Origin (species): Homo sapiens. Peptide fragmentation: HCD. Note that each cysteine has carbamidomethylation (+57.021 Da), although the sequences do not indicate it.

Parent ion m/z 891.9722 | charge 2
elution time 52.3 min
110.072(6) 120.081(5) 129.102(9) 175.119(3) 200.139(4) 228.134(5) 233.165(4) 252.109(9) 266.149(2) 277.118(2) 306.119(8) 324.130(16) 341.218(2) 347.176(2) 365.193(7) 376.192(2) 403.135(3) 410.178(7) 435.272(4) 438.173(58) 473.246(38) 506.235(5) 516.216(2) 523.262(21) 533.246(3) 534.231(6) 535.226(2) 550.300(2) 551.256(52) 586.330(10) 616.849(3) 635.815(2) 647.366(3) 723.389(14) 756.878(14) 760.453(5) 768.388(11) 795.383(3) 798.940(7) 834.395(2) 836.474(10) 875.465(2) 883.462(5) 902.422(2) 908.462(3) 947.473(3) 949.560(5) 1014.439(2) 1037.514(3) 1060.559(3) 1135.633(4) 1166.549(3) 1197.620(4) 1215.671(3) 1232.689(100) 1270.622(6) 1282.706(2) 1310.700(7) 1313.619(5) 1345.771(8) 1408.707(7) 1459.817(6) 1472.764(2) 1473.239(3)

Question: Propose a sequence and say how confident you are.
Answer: GEHNIPWLLHLPGSGR (very strong)

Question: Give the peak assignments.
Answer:
110.072: H immonium
175.119: y1
200.139: int. NI-CO
228.134: int. NI
252.109: int. HN
306.119: b3-H2O
324.130: b3
365.193: int. HNI
376.192: y4
410.178: a4
438.173: b4
473.246: y5
523.262: a5
533.246: b5-H2O
534.231: b5-NH3
551.256: b5
586.330: y6
616.849: y11 2+
647.366: int. PWLLH
723.389: y7
760.453: int. PWLLHL
798.940: y14 2+
834.395: b7
836.474: y8
883.462: precursor-NH3 2+
947.473: b8
949.560: y9
1060.559: b9
1135.633: y10
1197.620: b10
1215.671: y11-NH3
1232.689: y11
1282.706: a11
1310.700: b11
1345.771: y12
1459.817: y13

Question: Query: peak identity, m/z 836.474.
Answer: m/z 836.474 is y8: the last 8 residues (LHLPGSGR), charge 1+.